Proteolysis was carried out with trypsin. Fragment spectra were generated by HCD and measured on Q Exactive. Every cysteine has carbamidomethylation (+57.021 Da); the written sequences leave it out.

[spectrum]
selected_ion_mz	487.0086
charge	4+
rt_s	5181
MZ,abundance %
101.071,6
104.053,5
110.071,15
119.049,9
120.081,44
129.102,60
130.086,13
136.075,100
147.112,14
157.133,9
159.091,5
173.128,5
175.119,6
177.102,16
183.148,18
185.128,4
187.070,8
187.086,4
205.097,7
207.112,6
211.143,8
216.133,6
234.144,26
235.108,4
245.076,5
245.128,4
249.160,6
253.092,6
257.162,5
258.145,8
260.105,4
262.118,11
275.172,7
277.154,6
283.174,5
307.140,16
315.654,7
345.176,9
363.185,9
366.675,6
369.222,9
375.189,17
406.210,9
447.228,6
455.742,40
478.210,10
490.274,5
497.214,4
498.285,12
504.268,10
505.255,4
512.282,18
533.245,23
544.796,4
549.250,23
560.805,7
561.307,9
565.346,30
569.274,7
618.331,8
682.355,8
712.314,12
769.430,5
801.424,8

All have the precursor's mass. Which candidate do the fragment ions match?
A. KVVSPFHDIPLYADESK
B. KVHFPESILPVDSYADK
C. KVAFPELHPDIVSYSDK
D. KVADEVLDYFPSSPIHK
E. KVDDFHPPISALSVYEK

Answer: A

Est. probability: 0.99
What each peak is: 147.112 (y1); 234.144 (y2); 363.185 (y3); 478.210 (y4); 549.250 (y5); 712.314 (y6); 455.742 (b8++); 512.282 (b9++); 560.805 (b10++); 129.102 (y1-H2O); 130.086 (y1-NH3); 216.133 (y2-H2O); 345.176 (y3-H2O); 211.143 (b2-NH3); 447.228 (b8-NH3++); 187.070 (internal-AD); 207.112 (internal-YA-CO); 235.108 (internal-YA); 245.076 (internal-DE); 245.128 (internal-PF); 249.160 (internal-LY-CO); 253.092 (internal-HD); 277.154 (internal-LY); 497.214 (internal-PFHD); 110.071 (imm(H)); 120.081 (imm(F)); 136.075 (imm(Y)); 561.307 (b10++ isotope)